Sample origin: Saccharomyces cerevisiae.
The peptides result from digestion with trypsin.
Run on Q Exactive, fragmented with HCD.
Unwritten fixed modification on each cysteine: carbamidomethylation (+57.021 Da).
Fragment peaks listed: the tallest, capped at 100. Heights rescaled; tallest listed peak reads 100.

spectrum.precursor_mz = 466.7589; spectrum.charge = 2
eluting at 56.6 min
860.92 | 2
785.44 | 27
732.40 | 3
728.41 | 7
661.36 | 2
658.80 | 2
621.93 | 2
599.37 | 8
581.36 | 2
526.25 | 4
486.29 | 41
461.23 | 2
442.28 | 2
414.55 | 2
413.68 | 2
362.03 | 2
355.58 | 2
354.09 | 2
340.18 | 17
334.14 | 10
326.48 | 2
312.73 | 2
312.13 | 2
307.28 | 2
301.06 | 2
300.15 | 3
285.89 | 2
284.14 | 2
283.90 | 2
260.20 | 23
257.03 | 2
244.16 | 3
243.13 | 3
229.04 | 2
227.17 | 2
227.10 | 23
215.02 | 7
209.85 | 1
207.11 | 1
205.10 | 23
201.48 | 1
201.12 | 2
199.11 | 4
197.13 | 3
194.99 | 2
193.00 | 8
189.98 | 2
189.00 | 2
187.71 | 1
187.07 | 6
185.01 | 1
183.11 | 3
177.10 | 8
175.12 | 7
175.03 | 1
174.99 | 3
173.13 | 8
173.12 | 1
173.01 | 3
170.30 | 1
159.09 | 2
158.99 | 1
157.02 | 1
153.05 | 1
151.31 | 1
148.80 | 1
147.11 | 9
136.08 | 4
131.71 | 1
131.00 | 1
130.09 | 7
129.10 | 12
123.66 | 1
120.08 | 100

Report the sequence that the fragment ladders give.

Converting the precursor at m/z 466.7589 (2+) to neutral mass gives 931.503 Da.

For the y series, read from the C-terminus and start from water plus a proton (19.018):
y1 147.11: +128.09 = K
y2 260.20: +113.09 = L/I
y4 486.29: +226.09 = perhaps E + P (order unknown)
y5 599.37: +113.08 = L/I
y6 728.41: +129.04 = E
y7 785.44: +57.03 = G
Delta (MH+ - last y): 147.07 = F

Beginning at a proton (1.007), read the b ions from the N-terminus:
b2 205.10: +204.09 = perhaps F + G (order unknown)
b3 334.14: +129.04 = E

Partial sequence: FGEL{226.09}LK. Read L as L or I.

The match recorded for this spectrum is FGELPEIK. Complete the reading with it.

- PE: calculated 226.095, observed 226.09
Its calculated mass is 931.501 Da, and the precursor gives 931.503.

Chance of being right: 0.99
Peak annotations: 120.08: immonium F; 129.10: y1-H2O+; 130.09: y1-NH3+; 147.11: y1+; 177.10: a2+; 187.07: internal-GE; 199.11: internal-PE-CO; 205.10: b2+; 227.10: internal-PE; 243.13: internal-EL; 260.20: y2+; 300.15: internal-GEL; 334.14: b3+; 340.18: internal-ELP; 486.29: y4+; 581.36: y5-H2O+; 599.37: y5+; 728.41: y6+; 785.44: y7+